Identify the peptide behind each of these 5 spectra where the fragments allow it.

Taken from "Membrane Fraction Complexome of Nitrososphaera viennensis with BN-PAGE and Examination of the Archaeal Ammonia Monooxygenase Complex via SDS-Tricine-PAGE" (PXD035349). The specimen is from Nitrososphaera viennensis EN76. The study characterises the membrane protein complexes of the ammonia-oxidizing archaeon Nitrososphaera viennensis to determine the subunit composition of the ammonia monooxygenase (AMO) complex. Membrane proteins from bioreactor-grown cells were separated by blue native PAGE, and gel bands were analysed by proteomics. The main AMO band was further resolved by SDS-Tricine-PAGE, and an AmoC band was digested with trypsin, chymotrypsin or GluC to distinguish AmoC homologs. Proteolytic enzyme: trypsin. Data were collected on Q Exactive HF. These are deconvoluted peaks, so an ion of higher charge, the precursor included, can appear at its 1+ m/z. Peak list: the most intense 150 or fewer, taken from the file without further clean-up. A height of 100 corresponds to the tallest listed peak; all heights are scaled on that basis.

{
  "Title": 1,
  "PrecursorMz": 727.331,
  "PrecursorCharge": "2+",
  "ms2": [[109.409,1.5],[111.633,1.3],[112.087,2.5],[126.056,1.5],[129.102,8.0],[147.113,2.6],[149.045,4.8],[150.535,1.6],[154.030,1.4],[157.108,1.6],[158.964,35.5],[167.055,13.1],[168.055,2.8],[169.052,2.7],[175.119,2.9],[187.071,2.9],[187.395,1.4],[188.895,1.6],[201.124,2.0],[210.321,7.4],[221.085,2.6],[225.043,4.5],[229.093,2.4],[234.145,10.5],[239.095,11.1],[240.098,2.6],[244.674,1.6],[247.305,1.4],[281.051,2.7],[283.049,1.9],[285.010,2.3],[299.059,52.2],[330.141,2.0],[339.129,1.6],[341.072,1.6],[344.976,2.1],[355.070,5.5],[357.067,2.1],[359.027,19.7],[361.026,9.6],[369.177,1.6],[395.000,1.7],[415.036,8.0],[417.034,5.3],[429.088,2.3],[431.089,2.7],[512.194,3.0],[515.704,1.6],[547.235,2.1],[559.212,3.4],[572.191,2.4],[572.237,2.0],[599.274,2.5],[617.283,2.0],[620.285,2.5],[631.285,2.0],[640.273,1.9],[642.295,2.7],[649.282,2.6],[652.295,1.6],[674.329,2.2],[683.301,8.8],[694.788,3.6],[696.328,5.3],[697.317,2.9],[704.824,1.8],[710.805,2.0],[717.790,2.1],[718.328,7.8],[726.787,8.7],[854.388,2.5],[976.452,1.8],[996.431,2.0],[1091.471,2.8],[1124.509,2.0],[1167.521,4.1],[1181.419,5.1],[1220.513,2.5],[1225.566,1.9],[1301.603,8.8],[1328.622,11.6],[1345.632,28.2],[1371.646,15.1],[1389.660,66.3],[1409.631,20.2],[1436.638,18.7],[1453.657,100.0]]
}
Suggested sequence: unknown

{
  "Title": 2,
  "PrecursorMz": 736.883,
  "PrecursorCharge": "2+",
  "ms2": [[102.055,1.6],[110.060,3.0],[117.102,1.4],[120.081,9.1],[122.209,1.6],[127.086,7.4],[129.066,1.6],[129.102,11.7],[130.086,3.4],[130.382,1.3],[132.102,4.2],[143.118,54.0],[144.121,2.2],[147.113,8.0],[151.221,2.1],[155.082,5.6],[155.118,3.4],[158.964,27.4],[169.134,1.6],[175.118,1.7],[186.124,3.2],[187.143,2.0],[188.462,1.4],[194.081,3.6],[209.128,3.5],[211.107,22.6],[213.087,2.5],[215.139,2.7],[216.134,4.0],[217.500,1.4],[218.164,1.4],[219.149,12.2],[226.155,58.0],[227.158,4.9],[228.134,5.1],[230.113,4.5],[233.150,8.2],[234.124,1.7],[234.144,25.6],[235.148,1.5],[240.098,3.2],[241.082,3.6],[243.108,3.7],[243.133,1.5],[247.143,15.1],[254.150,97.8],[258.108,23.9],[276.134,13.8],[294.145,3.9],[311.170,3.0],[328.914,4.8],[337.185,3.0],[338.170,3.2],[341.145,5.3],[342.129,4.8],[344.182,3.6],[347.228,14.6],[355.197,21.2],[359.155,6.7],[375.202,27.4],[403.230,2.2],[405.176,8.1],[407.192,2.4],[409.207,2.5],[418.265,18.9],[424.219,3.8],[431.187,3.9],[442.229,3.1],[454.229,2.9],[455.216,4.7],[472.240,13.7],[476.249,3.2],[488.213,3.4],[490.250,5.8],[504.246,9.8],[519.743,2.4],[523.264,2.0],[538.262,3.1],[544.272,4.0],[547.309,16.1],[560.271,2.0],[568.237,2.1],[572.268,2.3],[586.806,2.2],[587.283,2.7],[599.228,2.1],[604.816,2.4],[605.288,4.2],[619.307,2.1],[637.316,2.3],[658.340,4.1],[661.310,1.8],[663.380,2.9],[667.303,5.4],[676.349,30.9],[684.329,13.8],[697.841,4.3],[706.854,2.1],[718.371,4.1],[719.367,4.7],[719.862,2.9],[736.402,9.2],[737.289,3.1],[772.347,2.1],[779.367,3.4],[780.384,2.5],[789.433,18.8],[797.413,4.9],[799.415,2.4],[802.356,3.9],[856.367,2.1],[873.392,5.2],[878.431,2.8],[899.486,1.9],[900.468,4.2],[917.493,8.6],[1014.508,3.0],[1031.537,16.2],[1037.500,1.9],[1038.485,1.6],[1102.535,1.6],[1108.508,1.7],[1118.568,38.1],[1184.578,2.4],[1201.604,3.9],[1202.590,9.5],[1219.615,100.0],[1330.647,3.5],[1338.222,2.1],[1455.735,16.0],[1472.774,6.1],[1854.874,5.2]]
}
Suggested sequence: [Delta:H(2)C(2)]-VQTSNQIEEALSK [80%]
Matched peaks:
ion	m/z
y11	1219.615
b2	254.150
a2	226.155
y10	1118.568
y6	676.349
y2	234.144
b3	355.197
y4	418.265
y7	789.433
y9	1031.537
y5	547.309
y3	347.228
b6	684.329
y1-18	129.102
y11-17	1202.590
y8	917.493
y1	147.113
b6-17	667.303
a2 13C	227.158
b7	797.413
int QT	230.113
y8-17	900.468
y6-18	658.340
y2-18	216.134
y11-18	1201.604
int QTSN	431.187
b4-18	424.219
int NQ	243.108
y12-17	1330.647
y1-17	130.086
b3-17	338.170
b4	442.229
b5-18	538.262
b3-18	337.185
y9-17	1014.508
int IE-28	215.139
b7-17	780.384
y8-18	899.486
immonium E	102.055
int IE	243.133
y2 13C	235.148

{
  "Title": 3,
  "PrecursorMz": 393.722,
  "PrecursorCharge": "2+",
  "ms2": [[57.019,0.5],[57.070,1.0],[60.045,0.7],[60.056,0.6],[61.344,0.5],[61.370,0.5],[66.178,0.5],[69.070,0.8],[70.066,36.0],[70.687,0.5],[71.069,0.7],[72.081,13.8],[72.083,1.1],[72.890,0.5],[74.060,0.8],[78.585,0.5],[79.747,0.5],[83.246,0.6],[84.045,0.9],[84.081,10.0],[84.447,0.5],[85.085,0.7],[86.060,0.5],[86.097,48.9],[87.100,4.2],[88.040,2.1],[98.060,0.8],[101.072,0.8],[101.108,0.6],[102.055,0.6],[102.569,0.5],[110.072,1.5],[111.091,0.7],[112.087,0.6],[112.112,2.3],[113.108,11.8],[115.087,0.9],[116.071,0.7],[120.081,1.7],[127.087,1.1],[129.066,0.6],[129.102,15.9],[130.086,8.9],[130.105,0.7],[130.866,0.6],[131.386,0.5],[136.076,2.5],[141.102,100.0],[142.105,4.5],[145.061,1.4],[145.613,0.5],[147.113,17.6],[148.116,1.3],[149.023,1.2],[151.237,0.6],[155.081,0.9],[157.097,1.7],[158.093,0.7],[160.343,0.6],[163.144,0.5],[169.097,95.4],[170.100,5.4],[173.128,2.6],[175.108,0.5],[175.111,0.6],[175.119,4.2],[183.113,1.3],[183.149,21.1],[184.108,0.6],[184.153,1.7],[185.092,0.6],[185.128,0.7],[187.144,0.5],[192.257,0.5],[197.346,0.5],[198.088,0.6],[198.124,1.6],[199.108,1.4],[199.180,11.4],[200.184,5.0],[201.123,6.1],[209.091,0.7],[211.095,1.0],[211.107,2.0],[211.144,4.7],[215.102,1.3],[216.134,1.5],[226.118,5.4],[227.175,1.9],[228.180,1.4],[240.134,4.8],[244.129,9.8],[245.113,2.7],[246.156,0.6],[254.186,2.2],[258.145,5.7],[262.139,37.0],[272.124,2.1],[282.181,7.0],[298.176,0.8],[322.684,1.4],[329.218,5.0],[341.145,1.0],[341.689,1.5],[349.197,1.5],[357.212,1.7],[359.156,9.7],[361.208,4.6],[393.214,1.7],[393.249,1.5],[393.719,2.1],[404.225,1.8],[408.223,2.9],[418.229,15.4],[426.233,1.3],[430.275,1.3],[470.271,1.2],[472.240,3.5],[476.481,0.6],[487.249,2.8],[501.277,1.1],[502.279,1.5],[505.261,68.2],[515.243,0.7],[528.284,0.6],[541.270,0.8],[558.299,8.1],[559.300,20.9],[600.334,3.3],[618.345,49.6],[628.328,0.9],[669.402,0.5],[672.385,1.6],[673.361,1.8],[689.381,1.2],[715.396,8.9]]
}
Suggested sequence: [Delta:H(2)C(2)]-AAISGVDK [85%]
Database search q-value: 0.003
Matched peaks:
ion	m/z
a2	141.102
b2	169.097
y5	505.261
y6	618.345
immonium L/I	86.097
y2	262.139
a1	70.066
y1	147.113
y1-18	129.102
y4	418.229
immonium V	72.081
immonium K-17	84.081
y2-18	244.129
int SGVD	359.156
y1-17	130.086
b3	282.181
int IS	201.123
int ISG	258.145
b2 13C	170.100
int ISG-18	240.134
y3	361.208
a2 13C	142.105
immonium L/I 13C	87.100
y6-18	600.334
b5-18	408.223
y5-18	487.249
y2-17	245.113
int IS-28	173.128
a3	254.186
immonium D	88.040
precursor^2+	393.719
int GVD	272.124
int ISGV	357.212
int GV	157.097
int SG	145.061
int VD	215.102
int IS-18	183.113
y1 13C	148.116
b5	426.233
y7	689.381
b1	98.060
int AI	185.128
a1 13C	71.069
y1-18 13C	130.105
immonium K-17 13C	85.085
immonium S	60.045
immonium K	101.108

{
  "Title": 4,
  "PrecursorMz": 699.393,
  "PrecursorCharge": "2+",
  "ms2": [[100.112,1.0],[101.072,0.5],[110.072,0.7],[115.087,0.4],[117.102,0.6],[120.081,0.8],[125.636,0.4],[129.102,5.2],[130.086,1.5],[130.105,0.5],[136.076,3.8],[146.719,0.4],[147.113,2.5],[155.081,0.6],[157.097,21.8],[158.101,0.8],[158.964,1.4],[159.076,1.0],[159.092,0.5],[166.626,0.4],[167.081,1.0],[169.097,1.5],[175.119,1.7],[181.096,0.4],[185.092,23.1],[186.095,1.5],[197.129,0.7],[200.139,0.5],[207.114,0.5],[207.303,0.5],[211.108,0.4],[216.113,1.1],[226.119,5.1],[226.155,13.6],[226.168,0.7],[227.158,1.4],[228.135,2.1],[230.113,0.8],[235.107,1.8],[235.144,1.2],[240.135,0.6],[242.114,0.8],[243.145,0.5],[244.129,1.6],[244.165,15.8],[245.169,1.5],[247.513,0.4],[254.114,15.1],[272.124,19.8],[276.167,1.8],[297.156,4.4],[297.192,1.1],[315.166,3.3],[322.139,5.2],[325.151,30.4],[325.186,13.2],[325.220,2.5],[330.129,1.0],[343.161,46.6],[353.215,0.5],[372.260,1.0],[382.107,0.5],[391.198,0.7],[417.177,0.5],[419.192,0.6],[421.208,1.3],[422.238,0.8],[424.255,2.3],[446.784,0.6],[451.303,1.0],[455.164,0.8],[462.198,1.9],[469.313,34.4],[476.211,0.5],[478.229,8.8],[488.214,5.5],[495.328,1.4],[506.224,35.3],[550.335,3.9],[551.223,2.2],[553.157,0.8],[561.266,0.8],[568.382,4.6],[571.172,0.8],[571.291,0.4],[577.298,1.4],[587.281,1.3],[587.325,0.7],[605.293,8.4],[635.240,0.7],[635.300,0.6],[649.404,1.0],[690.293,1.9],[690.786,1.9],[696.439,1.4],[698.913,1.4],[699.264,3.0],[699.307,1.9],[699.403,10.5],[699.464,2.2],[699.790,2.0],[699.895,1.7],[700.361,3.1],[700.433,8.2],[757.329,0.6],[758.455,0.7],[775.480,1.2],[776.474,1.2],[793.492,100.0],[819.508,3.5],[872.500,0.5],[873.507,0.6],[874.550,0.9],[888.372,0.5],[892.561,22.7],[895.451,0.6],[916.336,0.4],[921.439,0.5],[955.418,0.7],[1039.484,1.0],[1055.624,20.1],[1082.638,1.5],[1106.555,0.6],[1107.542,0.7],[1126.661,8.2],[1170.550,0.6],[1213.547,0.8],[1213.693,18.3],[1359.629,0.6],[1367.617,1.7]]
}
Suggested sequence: [Delta:H(2)C(2)]-SASAYVPQVPKPK [90%]
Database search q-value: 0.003
Matched peaks:
ion	m/z
y7	793.492
b4	343.161
b5	506.224
y4	469.313
b4-18	325.151
b2	185.092
y8	892.561
a2	157.097
y9	1055.624
b3	272.124
y11	1213.693
y2	244.165
b3-18	254.114
y2-18	226.155
int VPQ	325.186
a5	478.229
b6	605.293
y10	1126.661
b5-18	488.214
int SAY	322.139
y1-18	129.102
int PQ	226.119
y5	568.382
int PQVPK	550.335
immonium Y	136.076
a4	315.166
int VPK	325.220
y1	147.113
int VPQV	424.255
int QV	228.135
int AY	235.107
a3	244.129
y2 13C	245.169
b2 13C	186.095
y1-17	130.086
y6	696.439
a6	577.298
y2-18 13C	227.158
b6-18	587.281
int SAYV	421.208
y3	372.260
y4-18	451.303
int AS	159.076
b2-18	167.081
int PQVP	422.238
a2 13C	158.101
int ASA	230.113
int VP	197.129
y8^2+	446.784
int QV-28	200.139
immonium Q	101.072
int AY-28	207.114
y1-18 13C	130.105

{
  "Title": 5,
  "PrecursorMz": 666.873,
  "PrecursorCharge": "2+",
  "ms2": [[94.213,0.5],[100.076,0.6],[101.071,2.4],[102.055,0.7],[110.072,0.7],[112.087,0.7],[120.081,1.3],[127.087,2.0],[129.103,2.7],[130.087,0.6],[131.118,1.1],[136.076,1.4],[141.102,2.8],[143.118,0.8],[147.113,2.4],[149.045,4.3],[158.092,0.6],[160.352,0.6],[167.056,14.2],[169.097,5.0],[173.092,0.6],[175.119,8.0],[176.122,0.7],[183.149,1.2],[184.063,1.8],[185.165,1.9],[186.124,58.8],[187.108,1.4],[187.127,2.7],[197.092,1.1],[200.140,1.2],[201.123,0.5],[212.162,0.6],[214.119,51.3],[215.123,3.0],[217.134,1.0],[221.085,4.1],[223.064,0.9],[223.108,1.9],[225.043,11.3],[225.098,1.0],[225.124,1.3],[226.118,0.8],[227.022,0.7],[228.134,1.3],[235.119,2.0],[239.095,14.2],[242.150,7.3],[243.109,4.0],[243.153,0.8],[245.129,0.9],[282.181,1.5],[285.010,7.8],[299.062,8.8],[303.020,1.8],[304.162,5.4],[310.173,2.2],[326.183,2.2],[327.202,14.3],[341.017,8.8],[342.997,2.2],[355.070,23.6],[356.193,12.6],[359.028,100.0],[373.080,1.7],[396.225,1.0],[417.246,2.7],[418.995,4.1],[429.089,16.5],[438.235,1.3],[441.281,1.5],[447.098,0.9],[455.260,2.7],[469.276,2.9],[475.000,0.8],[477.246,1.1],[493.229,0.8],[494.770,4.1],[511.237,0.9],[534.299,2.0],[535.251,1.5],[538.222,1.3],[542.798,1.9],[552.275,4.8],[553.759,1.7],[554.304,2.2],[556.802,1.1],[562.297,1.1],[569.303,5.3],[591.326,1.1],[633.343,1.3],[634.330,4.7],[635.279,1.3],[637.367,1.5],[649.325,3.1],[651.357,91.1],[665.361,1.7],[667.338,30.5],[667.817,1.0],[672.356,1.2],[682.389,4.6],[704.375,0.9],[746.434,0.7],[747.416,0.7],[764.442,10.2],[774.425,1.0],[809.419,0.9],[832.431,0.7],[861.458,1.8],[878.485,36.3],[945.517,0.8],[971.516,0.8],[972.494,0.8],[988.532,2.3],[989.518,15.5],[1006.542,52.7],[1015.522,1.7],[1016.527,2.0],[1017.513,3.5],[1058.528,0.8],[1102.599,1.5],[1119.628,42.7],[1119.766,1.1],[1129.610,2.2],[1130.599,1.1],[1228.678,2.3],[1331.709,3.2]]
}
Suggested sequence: NVIQNIPHLER [99%]
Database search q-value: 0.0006
Matched peaks:
ion	m/z
y5	651.357
a2	186.124
y8	1006.542
b2	214.119
y9	1119.628
y7	878.485
y8-17	989.518
b3	327.202
int IQN	356.193
y6	764.442
y1	175.119
int IQ	242.150
y2	304.162
b5	569.303
b5-17	552.275
y5-17	634.330
b6	682.389
y8-18^2+	494.770
int QN	243.109
b2 13C	215.123
int IQNI	469.276
y3	417.246
a2 13C	187.127
b4	455.260
immonium Q	101.071
y8-18	988.532
y5^2+	326.183
b3-17	310.173
y4	554.304
int PH	235.119
y7-17	861.458
y9-17	1102.599
y5-18	633.343
b4-17	438.235
int NI	228.134
int NI-28	200.140
b2-17	197.092
int PHLE	477.246
int IQ 13C	243.153
immonium H	110.072
immonium E	102.055
y6-18	746.434
immonium R-17	112.087
y1 13C	176.122
y6-17	747.416
y1-17	158.092